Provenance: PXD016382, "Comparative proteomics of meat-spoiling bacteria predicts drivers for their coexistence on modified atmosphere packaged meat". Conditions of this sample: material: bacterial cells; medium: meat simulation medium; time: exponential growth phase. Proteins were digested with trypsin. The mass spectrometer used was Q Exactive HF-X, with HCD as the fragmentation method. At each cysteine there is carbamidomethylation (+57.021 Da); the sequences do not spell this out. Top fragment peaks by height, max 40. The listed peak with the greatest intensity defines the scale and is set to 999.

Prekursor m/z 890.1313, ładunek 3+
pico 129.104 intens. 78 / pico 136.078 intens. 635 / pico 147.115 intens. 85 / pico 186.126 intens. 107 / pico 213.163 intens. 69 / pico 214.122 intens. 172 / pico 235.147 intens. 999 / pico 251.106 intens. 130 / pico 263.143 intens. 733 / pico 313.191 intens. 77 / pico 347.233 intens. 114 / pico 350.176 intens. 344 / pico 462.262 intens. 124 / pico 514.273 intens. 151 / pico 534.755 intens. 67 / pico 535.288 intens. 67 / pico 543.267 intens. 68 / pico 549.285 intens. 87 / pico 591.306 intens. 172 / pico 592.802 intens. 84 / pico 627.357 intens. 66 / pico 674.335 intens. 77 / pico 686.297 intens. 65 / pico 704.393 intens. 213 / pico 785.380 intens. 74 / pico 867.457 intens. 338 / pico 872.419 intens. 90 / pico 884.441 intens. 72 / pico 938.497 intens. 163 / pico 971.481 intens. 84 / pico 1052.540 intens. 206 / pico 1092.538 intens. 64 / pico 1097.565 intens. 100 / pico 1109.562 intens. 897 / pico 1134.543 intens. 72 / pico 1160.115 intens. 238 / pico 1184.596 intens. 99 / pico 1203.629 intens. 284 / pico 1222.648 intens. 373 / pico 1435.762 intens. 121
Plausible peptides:
- VYSPTDEDKVVNVIGNAYLEDTVK, 0.99
Calculated mass: 2667.3279 Da; Precursor mass error: +16.5 ppm; Share of listed intensity explained: 85%; Backbone bonds with an ion: 15 of 23; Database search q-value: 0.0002; Organism: Brochothrix thermosphacta; Residues the ladder does not order: V1-Y2, P4-V10, T22-V23
Interpreted peaks: 147.115 y(1); 347.233 y(3); 462.262 y(4); 591.306 y(5); 704.393 y(6); 867.457 y(7); 938.497 y(8); 1052.540 y(9); 1109.562 y(10); 1222.648 y(11); 1435.762 y(13); 1160.115 y(21)²⁺; 1203.629 y(22)²⁺; 263.143 b(2); 350.176 b(3); 1134.543 b(10); 674.335 b(12)²⁺; 129.104 y(1)-H2O; 1092.538 y(10)-NH3; 235.147 a(2); 186.126 int(VN-CO); 213.163 int(VI); 214.122 int(VN); 251.106 int(YS); 313.191 int(VVN); 136.078 Imm-Y